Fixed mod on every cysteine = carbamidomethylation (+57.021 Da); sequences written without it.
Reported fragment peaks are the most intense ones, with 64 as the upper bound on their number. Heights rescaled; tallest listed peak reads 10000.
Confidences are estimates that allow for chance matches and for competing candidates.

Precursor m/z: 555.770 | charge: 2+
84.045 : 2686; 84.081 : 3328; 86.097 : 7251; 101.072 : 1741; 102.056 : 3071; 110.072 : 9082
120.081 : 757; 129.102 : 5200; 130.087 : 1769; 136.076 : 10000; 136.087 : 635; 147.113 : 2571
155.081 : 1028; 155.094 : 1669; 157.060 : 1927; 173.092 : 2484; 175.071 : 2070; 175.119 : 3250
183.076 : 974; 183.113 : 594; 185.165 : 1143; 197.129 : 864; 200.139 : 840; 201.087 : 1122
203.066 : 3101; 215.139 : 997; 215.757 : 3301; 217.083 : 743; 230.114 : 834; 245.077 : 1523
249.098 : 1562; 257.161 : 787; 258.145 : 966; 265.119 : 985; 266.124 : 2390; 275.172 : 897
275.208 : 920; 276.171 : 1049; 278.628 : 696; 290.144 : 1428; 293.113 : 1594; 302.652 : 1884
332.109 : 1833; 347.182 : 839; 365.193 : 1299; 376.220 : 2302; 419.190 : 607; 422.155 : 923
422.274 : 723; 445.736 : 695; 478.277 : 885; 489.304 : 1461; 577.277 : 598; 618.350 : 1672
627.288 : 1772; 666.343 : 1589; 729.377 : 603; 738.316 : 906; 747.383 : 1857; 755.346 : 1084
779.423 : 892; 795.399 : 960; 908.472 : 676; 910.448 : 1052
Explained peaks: 147.11 (y1) | 275.21 (y2) | 422.27 (y3) | 666.34 (y5) | 779.42 (y6) | 908.47 (y7) | 203.07 (b2) | 332.11 (b3) | 129.10 (y1-H2O) | 130.09 (y1-NH3) | 445.74 (y7-H2O++) | 175.07 (a2) | 84.05 (imm. E-H2O) | 84.08 (imm. K-NH3) | 86.10 (imm. L/I) | 102.06 (imm. E) | 120.08 (imm. F)
Putative IDs:
- SDEIDEFKK | 90%
Modifications: none; Elemental formula: C48H75N11O19; Theoretical neutral mass: 1109.5241 Da; Observed mass: 1109.525 Da
Probable second peptide in the scan: EAYEEITQK/2 at m/z 555.77, with 201.09 (b2) | 275.17 (y2) | 376.22 (y3) | 489.30 (y4) | 747.38 (y6) | 910.45 (y7)

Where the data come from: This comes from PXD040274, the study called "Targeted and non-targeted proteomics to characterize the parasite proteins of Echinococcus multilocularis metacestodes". The sample was prepared from Echinococcus multilocularis. Experimental condition: material: metacestode vesicle tissue; method: nanoLC C18, Q Exactive, data-dependent label-free. Enzyme: trypsin. The experiment used HCD for fragmentation.